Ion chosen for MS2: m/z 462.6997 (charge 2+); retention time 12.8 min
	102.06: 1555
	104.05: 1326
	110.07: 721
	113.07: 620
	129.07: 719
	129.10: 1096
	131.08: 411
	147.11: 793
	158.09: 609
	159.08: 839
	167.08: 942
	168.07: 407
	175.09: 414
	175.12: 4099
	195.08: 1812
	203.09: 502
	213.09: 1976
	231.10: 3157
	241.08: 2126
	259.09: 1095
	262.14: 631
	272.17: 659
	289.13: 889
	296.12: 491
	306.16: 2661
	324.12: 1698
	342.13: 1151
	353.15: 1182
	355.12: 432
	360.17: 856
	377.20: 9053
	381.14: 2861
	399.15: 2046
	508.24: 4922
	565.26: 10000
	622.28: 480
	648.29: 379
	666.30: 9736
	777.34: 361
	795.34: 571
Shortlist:
1. EETGMAMR [99%]
PTMs: none
Cleavages seen: 7 of 7
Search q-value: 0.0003
From protein: Protein-glutamine gamma-glutamyltransferase 2 (TGM2, P21980)
Protein positions: 469-476
Organism: Homo sapiens
Measured neutral mass: 923.385 Da
Order not shown by the fragments: none
Explained peaks: 102.06 a1+ | 104.05 imm M | 131.08 int TG-CO | 158.09 y1-NH3+ | 159.08 int TG | 175.09 int MA-CO | 175.12 y1+ | 203.09 int MA | 231.10 a2+ | 241.08 b2-H2O+ | 259.09 b2+ | 289.13 y2-NH3+ | 306.16 y2+ | 342.13 b3-H2O+ | 360.17 y3-NH3+ | 377.20 y3+ | 399.15 b4-H2O+ | 508.24 y4+ | 565.26 y5+ | 648.29 y6-H2O+ | 666.30 y6+ | 777.34 y7-H2O+ | 795.34 y7+

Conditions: The sample comes from Homo sapiens. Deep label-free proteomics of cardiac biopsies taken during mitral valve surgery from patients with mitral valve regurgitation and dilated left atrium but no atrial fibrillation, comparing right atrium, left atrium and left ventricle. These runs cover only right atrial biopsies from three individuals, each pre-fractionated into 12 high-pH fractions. Experimental condition: material: right atrium biopsy; clinical group: mitral valve regurgitation; fraction: 6. The enzyme used for digestion was trypsin. Which instrument and fragmentation? Q Exactive and HCD.